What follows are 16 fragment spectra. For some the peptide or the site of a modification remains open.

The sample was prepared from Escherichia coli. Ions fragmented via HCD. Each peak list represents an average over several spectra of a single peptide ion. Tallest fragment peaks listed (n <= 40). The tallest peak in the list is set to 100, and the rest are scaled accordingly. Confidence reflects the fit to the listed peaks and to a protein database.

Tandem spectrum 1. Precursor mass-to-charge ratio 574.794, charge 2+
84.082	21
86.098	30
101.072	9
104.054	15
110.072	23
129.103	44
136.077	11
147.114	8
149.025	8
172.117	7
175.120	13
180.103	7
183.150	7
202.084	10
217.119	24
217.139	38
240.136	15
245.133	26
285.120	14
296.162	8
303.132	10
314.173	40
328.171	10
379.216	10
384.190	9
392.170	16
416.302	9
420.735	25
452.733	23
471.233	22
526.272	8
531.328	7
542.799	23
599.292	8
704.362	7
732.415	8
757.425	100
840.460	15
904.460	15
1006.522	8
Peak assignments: y1 +R 175.12 | y3 +KI 416.30 | y4 +D 531.33 | y6 +PE 757.43 | y6++ 379.22 | y7 +M[+15.9949] 904.46 | y7++ 452.73 | b2 +ML 245.13 | b3 +M[+15.9949] 392.17 | y7-CH4SO 840.46 | y7-CH4SO++ 420.74 | b3-CH4SO 328.17 | a2 217.14 | precursor-CH4SO++ 542.80 | K-NH3 immonium 84.08 | L/I immonium 86.10 | M immonium 104.05
Peptide matches: {"MLM[+15.9949]PEDKIR": 0.99}
Backbone bonds with an ion: 5 of 8

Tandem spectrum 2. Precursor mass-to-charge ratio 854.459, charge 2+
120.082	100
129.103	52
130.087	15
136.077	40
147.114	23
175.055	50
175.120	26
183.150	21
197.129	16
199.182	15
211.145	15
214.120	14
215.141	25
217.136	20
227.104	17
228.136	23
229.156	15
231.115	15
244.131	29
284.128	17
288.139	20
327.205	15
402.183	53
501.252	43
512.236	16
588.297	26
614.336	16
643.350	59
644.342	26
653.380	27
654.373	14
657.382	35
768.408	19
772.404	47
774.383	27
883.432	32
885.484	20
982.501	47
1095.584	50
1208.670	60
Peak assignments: y1 +R 175.12 | y5 653.38 | y6 +D 768.41 | y7 +D 883.43 | y8 +V 982.50 | y9 +L 1095.58 | y10 +L 1208.67 | y11++ +V 654.37 | b10-NH3++ 588.30 | internal INV 327.21
Peptide matches: {"[+42.0106]-MINVLLVDDHELVR": 0.99}
Backbone bonds with an ion: 8 of 13

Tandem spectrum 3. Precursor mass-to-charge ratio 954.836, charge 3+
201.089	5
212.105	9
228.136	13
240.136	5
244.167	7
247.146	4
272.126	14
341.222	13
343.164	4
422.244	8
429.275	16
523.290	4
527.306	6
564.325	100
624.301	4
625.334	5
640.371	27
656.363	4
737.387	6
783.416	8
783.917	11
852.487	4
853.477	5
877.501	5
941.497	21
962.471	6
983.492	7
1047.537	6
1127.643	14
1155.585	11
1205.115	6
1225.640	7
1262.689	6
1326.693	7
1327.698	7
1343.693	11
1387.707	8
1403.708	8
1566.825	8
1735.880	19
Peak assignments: y10 1127.64 | y10++ 564.33 | y17++ 983.49 | y18++ +K 1047.54 | y20++ +TD 1155.59 | y21++ +V 1205.12 | b2 +LN 228.14 | b3 +L 341.22 | b15 1735.88 | y11-NH3 1225.64
Peptide matches: {"LNLLVTDKHVEGWDDPRMPTISGLR": 0.90}
Backbone bonds with an ion: 7 of 24

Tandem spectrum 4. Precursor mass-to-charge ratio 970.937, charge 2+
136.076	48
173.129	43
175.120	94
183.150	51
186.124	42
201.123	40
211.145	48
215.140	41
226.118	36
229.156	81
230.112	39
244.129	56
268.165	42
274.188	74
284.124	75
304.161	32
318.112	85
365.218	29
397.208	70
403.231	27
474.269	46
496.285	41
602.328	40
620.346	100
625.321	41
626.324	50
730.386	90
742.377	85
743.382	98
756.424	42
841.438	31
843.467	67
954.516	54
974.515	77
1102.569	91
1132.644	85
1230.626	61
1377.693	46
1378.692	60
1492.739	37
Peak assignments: y1 +R 175.12 | y2 +E 304.16 | y3 +V 403.23 | y4 +A 474.27 | y5 +Q 602.33 | y6 +Q 730.39 | y7 +I 843.47 | y8 +M 974.52 | y9 +Q 1102.57 | y10 +Q 1230.63 | y11 +F 1377.69 | y12 +N[+0.9840] 1492.74 | b3 +MEG 318.11 | y11 isotope 1378.69
Peptide matches: {"MEGMN[+0.9840]FQQMIQQAVER": 0.99}
Backbone bonds with an ion: 13 of 15

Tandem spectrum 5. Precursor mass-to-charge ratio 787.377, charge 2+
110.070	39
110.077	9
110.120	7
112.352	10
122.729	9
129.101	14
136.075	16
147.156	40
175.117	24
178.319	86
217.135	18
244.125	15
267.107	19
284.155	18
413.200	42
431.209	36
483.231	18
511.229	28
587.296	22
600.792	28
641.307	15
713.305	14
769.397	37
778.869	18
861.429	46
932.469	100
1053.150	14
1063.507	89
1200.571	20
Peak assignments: y1 +R 175.12 | y8 861.43 | y9 +A 932.47 | y10 +M 1063.51 | y11 +H 1200.57 | y11++ 600.79 | b4 511.23 | b6 +MA 713.31 | a2 217.14 | a4 483.23 | internal EH 267.11 | H immonium 110.07
Peptide matches: {"MLEHMASTLAQGER": 0.90}
Backbone bonds with an ion: 5 of 13

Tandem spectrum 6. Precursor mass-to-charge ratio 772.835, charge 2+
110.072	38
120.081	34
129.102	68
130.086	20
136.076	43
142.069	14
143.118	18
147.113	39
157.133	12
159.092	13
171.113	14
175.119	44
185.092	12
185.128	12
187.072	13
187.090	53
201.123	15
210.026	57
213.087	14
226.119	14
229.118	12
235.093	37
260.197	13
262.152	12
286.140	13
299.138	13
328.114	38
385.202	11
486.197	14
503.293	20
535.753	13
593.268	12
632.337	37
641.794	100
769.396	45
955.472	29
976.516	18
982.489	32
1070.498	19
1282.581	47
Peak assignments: y1 +R 175.12 | y2 +S 262.15 | y4 +QL 503.29 | y5 +E 632.34 | y6 +H 769.40 | y6++ 385.20 | y7 +W 955.47 | y8 +D 1070.50 | y8++ 535.75 | y9++ +D 593.27 | y10 +P 1282.58 | y10++ 641.79 | a2 235.09 | internal PD-CO 185.09 | internal LS 201.12 | internal PD 213.09 | internal PDD 328.11 | H immonium 110.07 | W immonium 159.09
Peptide matches: {"MMPDDWHEQLSR": 0.99}
Backbone bonds with an ion: 9 of 11

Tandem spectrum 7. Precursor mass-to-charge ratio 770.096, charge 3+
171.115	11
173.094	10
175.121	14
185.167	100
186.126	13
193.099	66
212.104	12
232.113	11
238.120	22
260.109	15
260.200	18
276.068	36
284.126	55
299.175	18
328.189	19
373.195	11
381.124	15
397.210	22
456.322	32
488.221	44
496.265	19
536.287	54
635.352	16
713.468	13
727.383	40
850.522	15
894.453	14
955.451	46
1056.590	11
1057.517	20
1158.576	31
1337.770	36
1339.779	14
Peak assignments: y2 +IK 260.20 | y4 +PV 456.32 | y6 +KE 713.47 | y7 +H 850.52 | y11 1337.77 | b3 +LVD 328.19 | b4 +C[+57.0215] 488.22 | a2 185.17 | internal C[+57.0215]VI 373.20
Peptide matches: {"LVDC[+57.0215]VIVATPNYLHKEPVIK": 0.90}
Backbone bonds with an ion: 7 of 19

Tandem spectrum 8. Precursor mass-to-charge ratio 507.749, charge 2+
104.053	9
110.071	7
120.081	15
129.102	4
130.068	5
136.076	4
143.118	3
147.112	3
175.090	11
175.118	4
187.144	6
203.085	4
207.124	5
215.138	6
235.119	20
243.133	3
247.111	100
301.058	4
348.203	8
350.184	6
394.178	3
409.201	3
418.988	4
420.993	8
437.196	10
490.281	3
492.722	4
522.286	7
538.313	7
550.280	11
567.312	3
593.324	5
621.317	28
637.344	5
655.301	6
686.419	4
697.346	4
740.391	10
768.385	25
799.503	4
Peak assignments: y2 +PM 247.11 | y3 +F 394.18 | b2 +MA 203.09 | b4 +PH 437.20 | b5 +I 550.28 | b6 +A 621.32 | b7 +F 768.39 | a2 175.09 | a4 409.20 | a5 522.29 | a6 593.32 | a7 740.39 | internal PH-CO 207.12 | internal PH 235.12 | internal PHI 348.20 | M immonium 104.05 | H immonium 110.07 | F immonium 120.08
Peptide matches: {"MAPHIAFPM": 0.99}
Backbone bonds with an ion: 5 of 8

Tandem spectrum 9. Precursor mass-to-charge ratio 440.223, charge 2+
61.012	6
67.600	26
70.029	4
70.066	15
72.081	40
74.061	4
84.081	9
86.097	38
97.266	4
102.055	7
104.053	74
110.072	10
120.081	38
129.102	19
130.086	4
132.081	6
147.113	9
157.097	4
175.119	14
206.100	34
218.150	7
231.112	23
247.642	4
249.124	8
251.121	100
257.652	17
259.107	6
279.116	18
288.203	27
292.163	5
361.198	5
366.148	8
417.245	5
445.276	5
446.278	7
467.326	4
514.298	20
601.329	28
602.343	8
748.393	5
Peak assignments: y1 +R 175.12 | y2 +L 288.20 | y3 +E 417.25 | y4 +P 514.30 | y4++ 257.65 | y5 +S 601.33 | y6 +F 748.39 | b2 +MF 279.12 | b3 +S 366.15 | y5-H2O++ 292.16 | a2 251.12 | P immonium 70.07 | L/I immonium 86.10 | E immonium 102.06 | M immonium 104.05 | F immonium 120.08
Peptide matches: {"MFSPELR": 0.99}
Backbone bonds with an ion: 6 of 6

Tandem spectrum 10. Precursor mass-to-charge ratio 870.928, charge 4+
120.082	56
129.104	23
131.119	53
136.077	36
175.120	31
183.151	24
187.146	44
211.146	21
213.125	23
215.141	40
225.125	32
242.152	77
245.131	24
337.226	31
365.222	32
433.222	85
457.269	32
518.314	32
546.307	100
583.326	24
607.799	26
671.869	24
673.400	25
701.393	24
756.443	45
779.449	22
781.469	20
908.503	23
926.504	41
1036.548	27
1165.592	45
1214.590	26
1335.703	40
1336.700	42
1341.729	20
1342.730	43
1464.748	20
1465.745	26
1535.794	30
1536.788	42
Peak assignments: y1 +R 175.12 | y6 779.45 | y8 +EQ 1036.55 | y9 +E 1165.59 | y11 +GI 1335.70 | y12 +E 1464.75 | y13 +A 1535.79 | b2 +LQ 242.15 | b2-NH3 225.13 | b22-NH3++ 1214.59 | F immonium 120.08 | Y immonium 136.08 | y11 isotope 1336.70 | y12 isotope 1465.75 | y13 isotope 1536.79
Peptide matches: {"LQQDPPRN[+0.9840]VEGSVYDFVAEGIEEQAEYLKR": 0.90}
Backbone bonds with an ion: 8 of 29

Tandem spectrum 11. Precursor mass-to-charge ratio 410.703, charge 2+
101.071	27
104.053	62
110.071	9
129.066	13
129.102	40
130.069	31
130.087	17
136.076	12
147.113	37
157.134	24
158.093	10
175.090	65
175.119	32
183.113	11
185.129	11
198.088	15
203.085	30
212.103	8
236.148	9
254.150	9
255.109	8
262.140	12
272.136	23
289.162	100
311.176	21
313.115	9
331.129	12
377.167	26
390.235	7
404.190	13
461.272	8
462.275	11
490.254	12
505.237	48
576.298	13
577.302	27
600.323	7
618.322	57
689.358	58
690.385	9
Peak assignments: y1 +R 175.12 | y2 +N 289.16 | y3 +D 404.19 | y4 +T 505.24 | y5 +L 618.32 | y6 +A 689.36 | b2 +MA 203.09 | y1-NH3 158.09 | y2-NH3 272.14 | a2 175.09 | internal AL-CO 157.13 | internal AL 185.13 | internal TDN-H2O 313.12 | internal TDN 331.13 | M immonium 104.05
Peptide matches: {"MALTDNR": 0.99}
Backbone bonds with an ion: 6 of 6

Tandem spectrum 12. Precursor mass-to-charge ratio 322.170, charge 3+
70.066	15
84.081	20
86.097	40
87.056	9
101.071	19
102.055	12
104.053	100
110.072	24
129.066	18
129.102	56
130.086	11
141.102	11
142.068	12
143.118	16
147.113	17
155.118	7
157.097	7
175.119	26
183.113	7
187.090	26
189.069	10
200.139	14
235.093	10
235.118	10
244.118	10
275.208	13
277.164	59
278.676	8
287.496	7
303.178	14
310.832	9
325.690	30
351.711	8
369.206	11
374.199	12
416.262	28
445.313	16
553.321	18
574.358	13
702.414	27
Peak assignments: y1 +K 147.11 | y2 +K 275.21 | y4 +GL 445.31 | y5 +E 574.36 | y7 +GA 702.41 | y7++ 351.71 | y1-H2O 129.10 | y1-NH3 130.09 | y5-H2O++ 278.68 | a2 235.09 | K-NH3 immonium 84.08 | L/I immonium 86.10 | E immonium 102.06 | M immonium 104.05
Peptide matches: {"MMGAEGLKK": 0.99}
Backbone bonds with an ion: 5 of 8

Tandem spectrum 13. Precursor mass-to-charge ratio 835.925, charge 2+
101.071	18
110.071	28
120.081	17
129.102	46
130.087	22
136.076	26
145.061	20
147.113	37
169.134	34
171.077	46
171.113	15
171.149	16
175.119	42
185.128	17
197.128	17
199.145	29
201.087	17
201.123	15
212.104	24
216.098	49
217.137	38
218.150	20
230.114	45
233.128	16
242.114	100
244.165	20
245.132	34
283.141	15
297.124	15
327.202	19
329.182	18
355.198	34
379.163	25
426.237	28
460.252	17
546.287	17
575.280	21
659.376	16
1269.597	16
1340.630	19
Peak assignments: y1 +K 147.11 | y2 +P 244.17 | y5 +QSS 546.29 | y6 +I 659.38 | b2 +LM 245.13 | y1-H2O 129.10 | y1-NH3 130.09 | a2 217.14 | Q immonium 101.07
Peptide matches: {"LMEANPN[+0.9840]AGIIQSSPK": 0.45, "LMEAN[+0.9840]PNAGIIQSSPK": 0.45}

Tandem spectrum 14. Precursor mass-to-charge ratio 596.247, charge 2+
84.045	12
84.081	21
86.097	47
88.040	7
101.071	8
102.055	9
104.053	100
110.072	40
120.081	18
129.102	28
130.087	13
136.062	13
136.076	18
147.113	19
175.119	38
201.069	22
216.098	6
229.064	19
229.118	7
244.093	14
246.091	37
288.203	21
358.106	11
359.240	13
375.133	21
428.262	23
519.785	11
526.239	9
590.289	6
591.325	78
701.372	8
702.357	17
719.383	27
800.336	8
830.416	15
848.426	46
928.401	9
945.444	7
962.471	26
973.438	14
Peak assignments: y1 +R 175.12 | y2 +L 288.20 | y3 +A 359.24 | y4 +S[+79.9663] 526.24 | b2 +MN 246.09 | b3 +E 375.13 | y4-H3PO4 428.26 | y5-H3PO4 591.33 | y6-H3PO4 719.38 | y6-NH3 800.34 | y7-H3PO4 848.43 | y7-H2O 928.40 | y8-H3PO4 962.47 | b2-NH3 229.06 | b3-NH3 358.11 | internal NE-CO 216.10 | internal NE 244.09 | E-H2O immonium 84.05 | L/I immonium 86.10 | Q immonium 101.07 | E immonium 102.06 | M immonium 104.05 | Y immonium 136.08
Peptide matches: {"MNEQYS[+79.9663]ALR": 0.99}
Backbone bonds with an ion: 6 of 8

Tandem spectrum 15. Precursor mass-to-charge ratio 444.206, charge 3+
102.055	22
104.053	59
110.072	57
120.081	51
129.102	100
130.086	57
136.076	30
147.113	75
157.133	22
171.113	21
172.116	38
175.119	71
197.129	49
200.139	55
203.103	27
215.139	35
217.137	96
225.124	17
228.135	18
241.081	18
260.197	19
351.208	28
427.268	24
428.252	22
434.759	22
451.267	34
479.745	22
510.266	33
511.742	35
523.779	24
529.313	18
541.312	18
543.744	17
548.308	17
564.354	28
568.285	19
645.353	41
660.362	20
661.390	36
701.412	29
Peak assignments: y1 +K 147.11 | y2 +I 260.20 | y8++ 543.74 | y1-H2O 129.10 | y1-NH3 130.09 | y8-CH4SO++ 511.74 | a2 217.14 | M immonium 104.05 | H immonium 110.07 | F immonium 120.08
Peptide matches: {"MIM[+15.9949]M[+15.9949]TM[+15.9949]HFIK": 0.80}

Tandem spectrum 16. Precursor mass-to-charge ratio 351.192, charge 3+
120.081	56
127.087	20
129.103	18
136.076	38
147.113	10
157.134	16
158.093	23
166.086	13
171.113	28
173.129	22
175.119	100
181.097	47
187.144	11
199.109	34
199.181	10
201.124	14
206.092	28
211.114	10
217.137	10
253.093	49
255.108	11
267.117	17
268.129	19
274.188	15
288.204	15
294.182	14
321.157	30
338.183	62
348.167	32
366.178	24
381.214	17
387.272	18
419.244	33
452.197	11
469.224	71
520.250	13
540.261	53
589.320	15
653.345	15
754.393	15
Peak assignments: y1 +R 175.12 | y2 +Y 338.18 | y3 +M 469.22 | y4 +A 540.26 | y5 +L 653.35 | y6 +T 754.39 | b2 +LS 201.12 | y1-NH3 158.09 | y2-NH3 321.16 | y3-NH3 452.20 | b4-H2O 381.21 | a2 173.13 | internal PT-CO 171.11 | internal PT-H2O 181.10 | internal PT 199.11 | Y immonium 136.08
Peptide matches: {"LSPTLAMYR": 0.99}
Backbone bonds with an ion: 7 of 8